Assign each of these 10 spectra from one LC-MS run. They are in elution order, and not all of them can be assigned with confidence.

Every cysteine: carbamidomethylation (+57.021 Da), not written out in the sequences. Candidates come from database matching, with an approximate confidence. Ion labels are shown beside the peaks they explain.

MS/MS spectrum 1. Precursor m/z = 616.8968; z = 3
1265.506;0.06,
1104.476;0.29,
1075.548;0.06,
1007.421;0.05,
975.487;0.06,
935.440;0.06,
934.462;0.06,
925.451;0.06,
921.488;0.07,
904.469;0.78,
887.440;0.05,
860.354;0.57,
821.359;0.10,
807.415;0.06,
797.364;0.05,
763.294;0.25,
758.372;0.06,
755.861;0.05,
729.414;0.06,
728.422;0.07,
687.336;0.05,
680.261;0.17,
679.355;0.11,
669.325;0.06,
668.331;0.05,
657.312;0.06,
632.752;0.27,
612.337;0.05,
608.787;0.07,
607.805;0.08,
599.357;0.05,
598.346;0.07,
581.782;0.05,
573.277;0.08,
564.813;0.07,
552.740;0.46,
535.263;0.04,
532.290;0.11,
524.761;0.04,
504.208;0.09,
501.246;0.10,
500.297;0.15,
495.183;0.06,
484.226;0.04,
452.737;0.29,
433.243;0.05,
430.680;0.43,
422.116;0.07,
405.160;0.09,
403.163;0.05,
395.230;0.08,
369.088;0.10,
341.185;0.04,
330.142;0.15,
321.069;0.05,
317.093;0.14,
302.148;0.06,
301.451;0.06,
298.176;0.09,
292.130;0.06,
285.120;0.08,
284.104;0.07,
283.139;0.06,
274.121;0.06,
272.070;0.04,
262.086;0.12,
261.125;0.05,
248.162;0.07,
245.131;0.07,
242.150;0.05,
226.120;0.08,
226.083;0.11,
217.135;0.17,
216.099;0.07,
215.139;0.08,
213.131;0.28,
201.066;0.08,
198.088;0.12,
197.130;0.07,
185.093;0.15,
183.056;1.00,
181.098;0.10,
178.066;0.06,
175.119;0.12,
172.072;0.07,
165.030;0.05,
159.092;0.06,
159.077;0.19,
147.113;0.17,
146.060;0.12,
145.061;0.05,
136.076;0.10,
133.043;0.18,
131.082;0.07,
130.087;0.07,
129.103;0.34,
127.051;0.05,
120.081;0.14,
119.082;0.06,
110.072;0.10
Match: unidentified
Part of the spectrum fits: ASGNPQFHFTK/2 at m/z 617.30, with y1 147.113, b2 159.077, b3 216.099, y2 248.162, b4 330.142, y3 395.230, y4 532.290, y5 679.355, y6 807.415, y7 904.469

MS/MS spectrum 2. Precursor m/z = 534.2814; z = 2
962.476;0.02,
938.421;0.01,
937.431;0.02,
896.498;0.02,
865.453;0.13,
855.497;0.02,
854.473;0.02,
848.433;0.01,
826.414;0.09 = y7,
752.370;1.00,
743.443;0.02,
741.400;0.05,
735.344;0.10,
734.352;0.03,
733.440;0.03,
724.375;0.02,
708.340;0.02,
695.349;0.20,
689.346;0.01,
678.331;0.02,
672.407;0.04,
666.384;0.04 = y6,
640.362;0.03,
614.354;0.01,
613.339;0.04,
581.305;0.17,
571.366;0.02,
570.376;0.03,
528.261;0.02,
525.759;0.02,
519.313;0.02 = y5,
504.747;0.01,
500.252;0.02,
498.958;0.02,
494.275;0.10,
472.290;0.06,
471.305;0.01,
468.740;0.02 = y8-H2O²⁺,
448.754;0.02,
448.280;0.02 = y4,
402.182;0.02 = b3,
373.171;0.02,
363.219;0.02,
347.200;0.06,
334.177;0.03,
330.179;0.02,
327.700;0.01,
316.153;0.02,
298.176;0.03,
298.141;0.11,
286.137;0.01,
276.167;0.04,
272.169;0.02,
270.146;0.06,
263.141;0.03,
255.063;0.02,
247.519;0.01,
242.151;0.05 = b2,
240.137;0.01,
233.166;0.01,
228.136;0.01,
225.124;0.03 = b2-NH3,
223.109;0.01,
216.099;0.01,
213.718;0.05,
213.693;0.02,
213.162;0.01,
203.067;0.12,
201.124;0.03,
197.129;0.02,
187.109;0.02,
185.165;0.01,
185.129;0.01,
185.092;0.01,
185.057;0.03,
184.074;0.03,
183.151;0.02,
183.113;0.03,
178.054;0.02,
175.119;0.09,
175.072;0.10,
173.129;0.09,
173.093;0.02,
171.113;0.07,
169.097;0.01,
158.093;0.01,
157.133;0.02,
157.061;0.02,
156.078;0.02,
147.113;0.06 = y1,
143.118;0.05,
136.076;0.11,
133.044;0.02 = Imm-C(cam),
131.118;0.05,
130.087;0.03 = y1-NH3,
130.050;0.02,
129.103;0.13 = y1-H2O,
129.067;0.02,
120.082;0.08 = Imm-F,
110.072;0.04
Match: LQCFATTVK (0.80)
Apparently also in the isolation window: DSIGNSFATR/2 at m/z 534.26, with y1 175.119, b2 203.067, y2 276.167, b3 316.153, b4 373.171, y4 494.275, y5 581.305, y6 695.349, y7 752.370, y8 865.453

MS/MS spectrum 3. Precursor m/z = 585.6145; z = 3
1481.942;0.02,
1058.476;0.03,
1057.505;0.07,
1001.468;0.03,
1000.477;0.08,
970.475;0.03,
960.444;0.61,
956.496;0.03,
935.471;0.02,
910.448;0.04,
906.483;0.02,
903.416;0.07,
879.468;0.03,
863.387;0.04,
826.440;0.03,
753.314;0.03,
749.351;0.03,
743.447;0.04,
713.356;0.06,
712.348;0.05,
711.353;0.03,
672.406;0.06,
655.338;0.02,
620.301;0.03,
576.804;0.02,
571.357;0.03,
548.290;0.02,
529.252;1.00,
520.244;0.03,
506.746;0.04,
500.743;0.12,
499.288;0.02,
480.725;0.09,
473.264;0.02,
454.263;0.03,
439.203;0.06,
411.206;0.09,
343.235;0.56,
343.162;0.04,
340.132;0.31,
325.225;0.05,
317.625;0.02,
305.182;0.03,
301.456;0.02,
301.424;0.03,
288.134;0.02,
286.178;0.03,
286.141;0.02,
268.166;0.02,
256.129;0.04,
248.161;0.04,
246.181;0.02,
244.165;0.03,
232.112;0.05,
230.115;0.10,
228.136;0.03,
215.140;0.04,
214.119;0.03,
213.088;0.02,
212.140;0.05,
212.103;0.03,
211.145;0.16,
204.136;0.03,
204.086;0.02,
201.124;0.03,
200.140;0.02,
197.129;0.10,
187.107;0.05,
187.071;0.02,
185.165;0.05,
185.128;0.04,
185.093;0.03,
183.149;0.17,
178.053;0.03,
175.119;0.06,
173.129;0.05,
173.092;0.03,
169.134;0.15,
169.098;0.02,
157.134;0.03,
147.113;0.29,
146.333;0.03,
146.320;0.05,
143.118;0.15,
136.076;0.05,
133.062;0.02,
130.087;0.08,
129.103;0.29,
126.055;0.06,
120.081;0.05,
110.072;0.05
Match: no peptide assigned

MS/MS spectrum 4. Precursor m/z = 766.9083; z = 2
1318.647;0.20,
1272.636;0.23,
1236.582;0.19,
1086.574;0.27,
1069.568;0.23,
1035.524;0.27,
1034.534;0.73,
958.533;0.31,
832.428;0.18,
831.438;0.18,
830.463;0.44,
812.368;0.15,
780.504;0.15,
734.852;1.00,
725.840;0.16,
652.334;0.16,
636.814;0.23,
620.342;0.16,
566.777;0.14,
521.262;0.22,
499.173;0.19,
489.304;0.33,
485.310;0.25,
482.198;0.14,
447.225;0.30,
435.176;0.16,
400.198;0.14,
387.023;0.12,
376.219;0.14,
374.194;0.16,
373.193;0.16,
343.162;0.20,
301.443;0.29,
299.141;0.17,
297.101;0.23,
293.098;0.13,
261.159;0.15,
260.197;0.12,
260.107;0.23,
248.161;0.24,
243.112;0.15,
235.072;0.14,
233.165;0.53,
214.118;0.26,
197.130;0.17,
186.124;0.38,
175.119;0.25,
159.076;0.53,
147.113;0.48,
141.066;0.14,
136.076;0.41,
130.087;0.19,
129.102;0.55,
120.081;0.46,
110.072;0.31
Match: unidentified

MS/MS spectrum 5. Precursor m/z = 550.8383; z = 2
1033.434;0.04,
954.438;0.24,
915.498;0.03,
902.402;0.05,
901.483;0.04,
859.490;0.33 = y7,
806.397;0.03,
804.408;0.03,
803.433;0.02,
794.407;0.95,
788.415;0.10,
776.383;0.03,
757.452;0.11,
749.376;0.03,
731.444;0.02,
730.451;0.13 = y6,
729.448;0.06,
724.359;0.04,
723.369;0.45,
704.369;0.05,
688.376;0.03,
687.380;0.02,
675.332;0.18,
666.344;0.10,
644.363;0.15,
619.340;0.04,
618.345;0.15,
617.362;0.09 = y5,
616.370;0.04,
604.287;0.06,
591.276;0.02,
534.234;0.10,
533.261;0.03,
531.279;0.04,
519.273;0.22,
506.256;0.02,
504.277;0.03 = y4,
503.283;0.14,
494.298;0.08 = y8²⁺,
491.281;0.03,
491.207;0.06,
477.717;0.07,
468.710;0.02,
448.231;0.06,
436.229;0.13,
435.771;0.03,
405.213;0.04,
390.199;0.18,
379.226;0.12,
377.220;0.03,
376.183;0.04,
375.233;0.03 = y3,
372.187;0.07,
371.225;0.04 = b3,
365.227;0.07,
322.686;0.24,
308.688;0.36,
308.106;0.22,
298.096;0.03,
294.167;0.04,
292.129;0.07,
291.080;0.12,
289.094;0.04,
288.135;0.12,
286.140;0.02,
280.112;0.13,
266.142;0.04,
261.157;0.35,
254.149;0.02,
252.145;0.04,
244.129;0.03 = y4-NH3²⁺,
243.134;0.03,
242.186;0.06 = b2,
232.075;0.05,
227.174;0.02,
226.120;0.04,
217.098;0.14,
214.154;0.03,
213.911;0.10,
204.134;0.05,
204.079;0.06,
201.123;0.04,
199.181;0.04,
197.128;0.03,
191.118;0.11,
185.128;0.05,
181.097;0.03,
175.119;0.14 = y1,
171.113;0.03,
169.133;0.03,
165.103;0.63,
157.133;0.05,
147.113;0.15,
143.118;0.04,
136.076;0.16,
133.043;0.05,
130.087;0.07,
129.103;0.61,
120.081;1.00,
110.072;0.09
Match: LKEIIESIR (0.90)
Protein: SEC24 homolog C, COPII coat complex component (sec24c, A0A0R4IAZ9); Order taken from the database: S7-I8

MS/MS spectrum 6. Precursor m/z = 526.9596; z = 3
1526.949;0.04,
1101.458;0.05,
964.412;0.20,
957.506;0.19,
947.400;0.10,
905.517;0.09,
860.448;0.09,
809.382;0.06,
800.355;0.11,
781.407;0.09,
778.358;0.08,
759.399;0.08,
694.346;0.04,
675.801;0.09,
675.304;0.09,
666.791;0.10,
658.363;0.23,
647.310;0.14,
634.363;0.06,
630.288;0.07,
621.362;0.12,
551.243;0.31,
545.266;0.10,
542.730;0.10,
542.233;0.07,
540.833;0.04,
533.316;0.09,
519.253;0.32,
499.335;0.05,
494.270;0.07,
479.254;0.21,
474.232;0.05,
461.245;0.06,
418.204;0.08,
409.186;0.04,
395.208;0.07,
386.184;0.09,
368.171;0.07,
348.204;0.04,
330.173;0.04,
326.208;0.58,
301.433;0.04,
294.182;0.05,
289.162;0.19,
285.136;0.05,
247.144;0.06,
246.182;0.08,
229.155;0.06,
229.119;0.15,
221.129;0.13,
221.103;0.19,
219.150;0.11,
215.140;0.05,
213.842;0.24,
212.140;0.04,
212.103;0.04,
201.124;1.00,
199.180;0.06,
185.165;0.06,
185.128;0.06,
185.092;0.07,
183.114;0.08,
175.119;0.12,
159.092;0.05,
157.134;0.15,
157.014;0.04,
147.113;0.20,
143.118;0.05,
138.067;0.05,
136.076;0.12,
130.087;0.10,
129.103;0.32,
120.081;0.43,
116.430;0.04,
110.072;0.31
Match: unidentified
Part of the spectrum fits: DLTFHGEMQTENR/3 at m/z 526.57, with y1 175.119, b2 229.119, y2 289.162, y3 418.204, y4 519.253, y5 647.310, b7 800.355, y8 964.412

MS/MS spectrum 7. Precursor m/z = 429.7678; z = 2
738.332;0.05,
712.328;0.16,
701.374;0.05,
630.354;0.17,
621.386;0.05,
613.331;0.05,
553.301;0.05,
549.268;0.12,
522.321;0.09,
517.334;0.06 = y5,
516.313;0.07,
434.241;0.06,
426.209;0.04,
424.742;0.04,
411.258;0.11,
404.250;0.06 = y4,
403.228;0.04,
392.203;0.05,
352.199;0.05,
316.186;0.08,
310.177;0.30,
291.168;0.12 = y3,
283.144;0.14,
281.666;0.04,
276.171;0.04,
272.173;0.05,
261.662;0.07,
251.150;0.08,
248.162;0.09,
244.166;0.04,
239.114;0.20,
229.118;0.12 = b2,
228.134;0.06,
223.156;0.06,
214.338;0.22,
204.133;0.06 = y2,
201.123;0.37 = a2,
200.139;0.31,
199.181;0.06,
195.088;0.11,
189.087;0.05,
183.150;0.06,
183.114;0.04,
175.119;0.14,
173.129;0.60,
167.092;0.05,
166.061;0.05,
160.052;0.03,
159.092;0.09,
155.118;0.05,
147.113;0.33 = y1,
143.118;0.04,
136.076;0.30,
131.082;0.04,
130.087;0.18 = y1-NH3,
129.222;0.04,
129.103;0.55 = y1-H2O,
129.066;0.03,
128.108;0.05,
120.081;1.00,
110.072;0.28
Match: LDIIISGK (0.95)
Protein: Nonsense-mediated mRNA decay factor SMG5 (smg5, F1R7R1); Order taken from the database: L1-D2

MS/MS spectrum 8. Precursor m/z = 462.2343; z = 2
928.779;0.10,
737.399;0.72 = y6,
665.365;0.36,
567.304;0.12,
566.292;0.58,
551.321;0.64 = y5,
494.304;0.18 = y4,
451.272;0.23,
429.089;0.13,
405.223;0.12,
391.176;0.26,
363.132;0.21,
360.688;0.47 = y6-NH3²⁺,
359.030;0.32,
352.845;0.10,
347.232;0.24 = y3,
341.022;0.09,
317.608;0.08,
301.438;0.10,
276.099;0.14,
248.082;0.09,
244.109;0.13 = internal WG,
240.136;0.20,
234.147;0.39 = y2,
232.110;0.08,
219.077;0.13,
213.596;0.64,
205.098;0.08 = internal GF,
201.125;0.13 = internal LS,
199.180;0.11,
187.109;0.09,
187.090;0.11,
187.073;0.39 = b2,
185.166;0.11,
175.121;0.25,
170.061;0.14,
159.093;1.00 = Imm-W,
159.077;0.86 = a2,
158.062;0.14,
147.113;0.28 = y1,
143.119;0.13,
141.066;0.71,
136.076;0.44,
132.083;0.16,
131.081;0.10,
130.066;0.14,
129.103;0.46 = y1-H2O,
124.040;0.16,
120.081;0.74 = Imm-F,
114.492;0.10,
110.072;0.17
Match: GEWGFLSK (0.98)
Protein: Gap junction protein, alpha 12.1 isoform X1 (gja12.1, A0AC58I2L2); Order taken from the database: G1-E2

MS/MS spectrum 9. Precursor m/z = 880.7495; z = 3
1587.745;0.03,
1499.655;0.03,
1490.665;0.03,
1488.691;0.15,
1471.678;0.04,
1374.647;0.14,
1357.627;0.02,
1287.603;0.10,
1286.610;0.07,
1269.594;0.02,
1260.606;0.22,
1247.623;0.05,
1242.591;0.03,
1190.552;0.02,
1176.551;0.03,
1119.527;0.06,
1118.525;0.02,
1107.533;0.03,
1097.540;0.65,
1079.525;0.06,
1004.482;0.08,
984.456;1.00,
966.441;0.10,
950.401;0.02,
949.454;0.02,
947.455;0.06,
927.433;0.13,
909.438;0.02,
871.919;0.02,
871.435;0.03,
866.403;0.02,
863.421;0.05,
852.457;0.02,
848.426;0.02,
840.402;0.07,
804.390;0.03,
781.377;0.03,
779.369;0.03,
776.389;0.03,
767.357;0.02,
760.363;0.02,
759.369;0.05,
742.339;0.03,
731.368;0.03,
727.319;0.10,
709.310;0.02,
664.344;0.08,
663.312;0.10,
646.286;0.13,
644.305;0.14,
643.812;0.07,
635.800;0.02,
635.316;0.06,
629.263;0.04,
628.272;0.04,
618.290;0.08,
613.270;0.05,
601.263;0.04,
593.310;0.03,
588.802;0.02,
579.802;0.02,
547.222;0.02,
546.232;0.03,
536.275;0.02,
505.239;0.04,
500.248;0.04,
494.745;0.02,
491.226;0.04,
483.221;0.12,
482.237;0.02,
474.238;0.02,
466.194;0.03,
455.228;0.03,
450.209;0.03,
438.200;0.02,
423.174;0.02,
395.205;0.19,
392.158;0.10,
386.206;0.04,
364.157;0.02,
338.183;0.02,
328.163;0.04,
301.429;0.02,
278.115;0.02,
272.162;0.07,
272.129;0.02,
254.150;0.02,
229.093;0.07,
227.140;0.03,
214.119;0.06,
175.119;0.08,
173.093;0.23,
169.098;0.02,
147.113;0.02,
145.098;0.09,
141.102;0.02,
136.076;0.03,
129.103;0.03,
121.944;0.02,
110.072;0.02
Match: unidentified

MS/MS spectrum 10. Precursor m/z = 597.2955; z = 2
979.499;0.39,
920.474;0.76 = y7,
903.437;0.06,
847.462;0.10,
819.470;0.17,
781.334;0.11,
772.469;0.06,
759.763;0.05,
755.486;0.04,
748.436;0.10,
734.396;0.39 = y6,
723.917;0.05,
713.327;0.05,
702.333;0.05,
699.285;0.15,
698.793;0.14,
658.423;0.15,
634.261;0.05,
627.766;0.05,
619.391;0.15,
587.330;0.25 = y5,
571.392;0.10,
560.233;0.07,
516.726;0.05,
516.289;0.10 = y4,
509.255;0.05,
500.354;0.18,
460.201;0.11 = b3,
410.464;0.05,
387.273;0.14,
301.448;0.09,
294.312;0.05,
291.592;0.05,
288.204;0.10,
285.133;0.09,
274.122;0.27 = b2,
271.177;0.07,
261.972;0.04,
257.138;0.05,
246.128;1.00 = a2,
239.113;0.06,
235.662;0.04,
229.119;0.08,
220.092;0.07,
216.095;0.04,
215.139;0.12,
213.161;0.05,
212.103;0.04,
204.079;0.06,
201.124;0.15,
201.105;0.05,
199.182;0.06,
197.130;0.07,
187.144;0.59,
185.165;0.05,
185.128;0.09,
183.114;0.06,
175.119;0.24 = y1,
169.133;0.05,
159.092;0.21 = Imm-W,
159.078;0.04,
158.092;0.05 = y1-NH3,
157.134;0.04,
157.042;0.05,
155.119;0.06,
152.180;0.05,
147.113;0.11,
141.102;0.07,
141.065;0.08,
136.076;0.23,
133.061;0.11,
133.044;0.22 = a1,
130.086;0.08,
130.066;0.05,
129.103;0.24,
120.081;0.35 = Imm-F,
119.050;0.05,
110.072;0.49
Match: CIWFALNNR (0.65)

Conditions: The biological material was derived from Danio rerio. Label-free proteomics of the zebrafish gastrointestinal tract to identify proteins underlying sexual dimorphism in digestion, absorption and drug metabolism. Sample conditions: material: gastrointestinal tract. The protease used was trypsin. MS/MS on Q Exactive HF, fragmentation by HCD.